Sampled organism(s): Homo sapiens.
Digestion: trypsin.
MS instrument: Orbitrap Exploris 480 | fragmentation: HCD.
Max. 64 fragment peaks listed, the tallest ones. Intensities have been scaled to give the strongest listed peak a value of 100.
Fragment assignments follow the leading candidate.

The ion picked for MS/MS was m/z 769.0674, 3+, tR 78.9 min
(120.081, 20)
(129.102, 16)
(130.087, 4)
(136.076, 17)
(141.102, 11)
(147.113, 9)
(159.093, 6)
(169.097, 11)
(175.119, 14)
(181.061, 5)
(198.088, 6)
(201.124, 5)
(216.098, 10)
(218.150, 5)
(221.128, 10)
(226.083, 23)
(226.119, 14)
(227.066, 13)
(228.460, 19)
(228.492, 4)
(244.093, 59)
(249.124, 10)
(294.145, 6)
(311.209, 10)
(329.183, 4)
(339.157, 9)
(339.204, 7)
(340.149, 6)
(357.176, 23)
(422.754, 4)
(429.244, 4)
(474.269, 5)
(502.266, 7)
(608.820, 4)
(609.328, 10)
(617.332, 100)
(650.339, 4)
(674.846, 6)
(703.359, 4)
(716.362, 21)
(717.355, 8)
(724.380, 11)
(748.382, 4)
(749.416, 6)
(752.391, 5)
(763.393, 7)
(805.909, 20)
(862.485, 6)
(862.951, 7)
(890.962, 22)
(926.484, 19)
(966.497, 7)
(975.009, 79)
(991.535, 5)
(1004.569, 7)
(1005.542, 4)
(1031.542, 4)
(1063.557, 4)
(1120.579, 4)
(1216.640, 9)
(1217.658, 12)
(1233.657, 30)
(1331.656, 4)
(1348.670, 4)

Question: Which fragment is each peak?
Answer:
- 617.332: y10++
- 975.009: y17++
- 244.093: b2+
- 1233.657: y10+
- 357.176: b3+
- 226.083: b2-H2O+
- 890.962: y15++
- 805.909: y13++
- 926.484: y16++
- 136.076: Imm-Y
- 175.119: y1+
- 226.119: PAG internal
- 227.066: b2-NH3+
- 724.380: y12++
- 141.102: PA-CO internal
- 169.097: PA internal
- 216.098: a2+
- 1216.640: y10-NH3+
- 763.393: precursor-NH3+++
- 502.266: PAGLY internal
- 966.497: y17-NH3++
- 339.204: IPAG internal
- 340.149: b3-NH3+
- 674.846: y11++
- 201.124: SL internal
- 1031.542: y18++
- 650.339: y17+++
- 329.183: a3+
- 1331.656: y11-NH3+
- 422.754: y7++
- 608.820: y10-NH3++

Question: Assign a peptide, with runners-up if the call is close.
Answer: QDIPAGLYVDPYELASLRER (near certain, 99%)